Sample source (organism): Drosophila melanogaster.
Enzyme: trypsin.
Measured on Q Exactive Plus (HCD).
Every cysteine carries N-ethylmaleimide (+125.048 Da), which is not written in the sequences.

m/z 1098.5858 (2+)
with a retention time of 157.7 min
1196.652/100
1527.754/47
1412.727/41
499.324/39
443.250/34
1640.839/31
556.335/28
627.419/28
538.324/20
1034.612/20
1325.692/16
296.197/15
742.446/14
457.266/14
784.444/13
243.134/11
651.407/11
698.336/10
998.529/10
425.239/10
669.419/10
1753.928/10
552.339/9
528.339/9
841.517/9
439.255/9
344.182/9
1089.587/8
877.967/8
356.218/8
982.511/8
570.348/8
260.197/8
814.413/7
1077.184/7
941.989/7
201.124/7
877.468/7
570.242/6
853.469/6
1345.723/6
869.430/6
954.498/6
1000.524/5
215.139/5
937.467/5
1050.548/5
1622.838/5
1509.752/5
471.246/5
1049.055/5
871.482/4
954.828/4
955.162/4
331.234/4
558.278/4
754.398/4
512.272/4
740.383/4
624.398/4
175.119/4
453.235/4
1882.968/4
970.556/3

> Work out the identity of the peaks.
b2 201.12 | int(TI) 215.14 | int(IE) 243.13 | y2 260.20 | b3-H2O 296.20 | y3 331.23 | int(TIE) 344.18 | int(IEL) 356.22 | b4-H2O 425.24 | b4 443.25 | int(TIEL) 457.27 | int(ELLD) 471.25 | y5 499.32 | a5 528.34 | b5-H2O 538.32 | b5 556.34 | int(PEEVD) 570.24 | y6 627.42 | b6-H2O 651.41 | b6 669.42 | int(PEEVDK) 698.34 | y7 742.45 | b7 784.44 | y8 841.52 | b8-H2O 853.47 | b8 871.48 | y16^2 877.47 | y16^2 13C 877.97 | y17^2 941.99 | y9 970.56 | b9-H2O 982.51 | y18^2 998.53 | b9 1000.52 | y19^2 1049.06 | prec-H2O^2 1089.59 | y11 1196.65 | y12 1325.69 | y13 1412.73 | y14-H2O 1509.75 | y14 1527.75 | y15-H2O 1622.84 | y15 1640.84 | y16 1753.93 | y17 1882.97

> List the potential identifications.
- VTIELLDSEPEEVDKPAALK 0.99